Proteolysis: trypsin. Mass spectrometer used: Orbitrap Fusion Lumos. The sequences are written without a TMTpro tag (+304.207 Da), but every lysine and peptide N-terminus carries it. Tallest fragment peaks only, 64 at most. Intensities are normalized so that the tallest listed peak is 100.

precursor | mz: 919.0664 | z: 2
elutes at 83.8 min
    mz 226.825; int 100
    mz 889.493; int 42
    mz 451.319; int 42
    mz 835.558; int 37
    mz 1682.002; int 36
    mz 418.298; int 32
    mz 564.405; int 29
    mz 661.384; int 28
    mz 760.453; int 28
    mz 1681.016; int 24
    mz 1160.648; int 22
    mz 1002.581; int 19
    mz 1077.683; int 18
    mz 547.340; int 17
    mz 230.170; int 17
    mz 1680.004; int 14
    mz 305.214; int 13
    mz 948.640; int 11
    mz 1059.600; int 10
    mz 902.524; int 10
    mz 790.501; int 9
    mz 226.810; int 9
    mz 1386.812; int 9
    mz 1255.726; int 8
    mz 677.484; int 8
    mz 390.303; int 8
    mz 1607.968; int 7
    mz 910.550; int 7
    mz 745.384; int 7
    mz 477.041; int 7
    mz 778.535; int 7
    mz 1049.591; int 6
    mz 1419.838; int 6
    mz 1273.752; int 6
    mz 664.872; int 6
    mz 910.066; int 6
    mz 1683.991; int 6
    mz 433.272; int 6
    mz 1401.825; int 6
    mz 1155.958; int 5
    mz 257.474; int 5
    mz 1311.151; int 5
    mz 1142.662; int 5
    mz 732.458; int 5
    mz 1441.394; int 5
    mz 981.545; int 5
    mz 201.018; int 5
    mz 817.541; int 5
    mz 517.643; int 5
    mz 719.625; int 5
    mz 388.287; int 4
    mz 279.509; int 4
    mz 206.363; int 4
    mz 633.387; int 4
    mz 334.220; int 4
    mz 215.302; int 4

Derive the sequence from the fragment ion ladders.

A precursor at m/z 919.0664 with charge 2+ means a neutral mass of 1836.118 Da.

y ions, from the C-terminus, starting at water plus a proton (19.018):
y1 451.319: +432.301 = K(+304.21)
y2 564.405: +113.086 = L/I
y3 677.484: +113.079 = L/I
y4 778.535: +101.051 = T
y5 835.558: +57.023 = G
y6 948.640: +113.082 = L/I
y7 1077.683: +129.043 = E
y ion 1419.838: +342.155 = an open gap
Beyond the last y ion, up to the whole peptide (MH+): 417.29 = L/I with the terminal +304.21

From a start of one proton (1.007), the b ions read from the N-terminal end:
b1 418.298: +417.291 = L/I with the terminal +304.21
b2 547.340: +129.042 = E
b3 661.384: +114.044 = N
b4 760.453: +99.069 = V
b5 889.493: +129.040 = E
b6 1002.581: +113.088 = L/I
b7 1059.600: +57.019 = G
b8 1160.648: +101.048 = T
b10 1386.812: +226.164 = maybe L/I + L/I
What remains between the final b ion and the whole peptide (MH+, less water)? 432.30 = K(+304.21)

The spectrum is assigned to LENVEIGTILK, calculated mass 1836.122 Da. These steps cannot tell L from I.

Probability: 99%
Fragment matches:
y1	451.319
y2	564.405
y3	677.484
y4	778.535
y5	835.558
y6	948.640
y7	1077.683
y10	1419.838
b1	418.298
b2	547.340
b3	661.384
b4	760.453
b5	889.493
b6	1002.581
b7	1059.600
b8	1160.648
b10	1386.812
y5-18	817.541
y10-18	1401.825
b9-18	1255.726
a1	390.303
a3	633.387
a4	732.458
precursor-18^2	910.066
precursor-17^2	910.550
tag ion	305.214